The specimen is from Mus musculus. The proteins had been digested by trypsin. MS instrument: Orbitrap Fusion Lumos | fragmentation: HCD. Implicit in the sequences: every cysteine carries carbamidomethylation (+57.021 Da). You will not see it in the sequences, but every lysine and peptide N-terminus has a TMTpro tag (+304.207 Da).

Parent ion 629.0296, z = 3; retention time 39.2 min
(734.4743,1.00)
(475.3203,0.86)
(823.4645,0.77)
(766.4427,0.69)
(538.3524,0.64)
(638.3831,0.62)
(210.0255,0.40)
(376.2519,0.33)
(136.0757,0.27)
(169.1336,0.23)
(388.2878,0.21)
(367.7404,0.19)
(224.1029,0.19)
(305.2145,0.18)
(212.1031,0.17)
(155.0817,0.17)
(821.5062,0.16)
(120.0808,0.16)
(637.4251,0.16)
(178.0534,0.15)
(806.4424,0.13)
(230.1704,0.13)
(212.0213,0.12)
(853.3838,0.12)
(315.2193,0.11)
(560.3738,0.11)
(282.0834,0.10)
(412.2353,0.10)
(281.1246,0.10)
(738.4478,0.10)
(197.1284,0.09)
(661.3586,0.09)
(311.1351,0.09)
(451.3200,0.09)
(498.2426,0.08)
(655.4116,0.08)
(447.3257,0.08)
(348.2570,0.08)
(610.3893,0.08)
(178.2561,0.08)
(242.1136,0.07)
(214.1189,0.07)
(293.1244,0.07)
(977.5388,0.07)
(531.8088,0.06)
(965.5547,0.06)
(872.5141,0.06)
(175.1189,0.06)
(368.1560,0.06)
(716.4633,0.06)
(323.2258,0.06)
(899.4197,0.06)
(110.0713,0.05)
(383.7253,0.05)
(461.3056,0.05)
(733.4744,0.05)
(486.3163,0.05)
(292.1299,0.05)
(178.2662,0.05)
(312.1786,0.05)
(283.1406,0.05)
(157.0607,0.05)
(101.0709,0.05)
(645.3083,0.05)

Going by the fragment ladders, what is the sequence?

Since the precursor at m/z 629.0296 has charge 3+, its neutral mass is 1884.067 Da.

y-ion ladder, read starting at the C-terminus, from H2O plus a proton (19.018):
y2 538.3524: +519.3346 = a gap that could be K(+304.21) + S
y3 637.4251: +99.0727 = V
y4 734.4743: +97.0492 = P
y5 821.5062: +87.0319 = S
y7 965.5547: +144.0485 = a gap that could be G + S
From the final y ion to the whole peptide (MH+): 919.52 = a gap, left open

b series | from N-terminus | start H+ (1.007):
b1 376.2519: +375.2446 = A with the terminal +304.21
b2 475.3203: +99.0684 = V
b3 638.3831: +163.0628 = Y
b4 766.4427: +128.0596 = Q
b5 823.4645: +57.0218 = G
b7 977.5388: +154.0743 = a gap that could be G + P

From b 823.4645, y 965.5547 and the neutral mass: 97.06 = P
From b 977.5388, y 965.5547 and the neutral mass: 57.01 = G
From b 977.5388, y 821.5062 and the neutral mass: 87.04 = S

So far the sequence reads AVYQGPGSSPV<519.3346>, with masses in place of the unread parts.

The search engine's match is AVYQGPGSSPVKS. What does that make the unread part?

Gap 519.3346 -> K[TMTpro]S (519.334)
Calculated mass 1884.060 Da; observed 1884.067 Da.

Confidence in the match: 0.99
Labelled peaks: Imm-Q = 101.0709, Imm-Y = 136.0757, int. GP = 155.0817, int. PV-28 = 169.1336, int. PV = 197.1284, int. GPG = 212.1031, int. PGS-18 = 224.1029, int. PGS = 242.1136, int. QGP = 283.1406, int. YQ = 292.1299, intact tag = 305.2145, a1 = 348.2570, y4(2+) = 367.7404, b1 = 376.2519, a2 = 447.3257, b2 = 475.3203, y8(2+) = 531.8088, y2 = 538.3524, a3 = 610.3893, y3 = 637.4251, b3 = 638.3831, y4-18 = 716.4633, y4 = 734.4743, a4 = 738.4478, b4 = 766.4427, b5-17 = 806.4424, y5 = 821.5062, b5 = 823.4645, y7 = 965.5547, b7 = 977.5388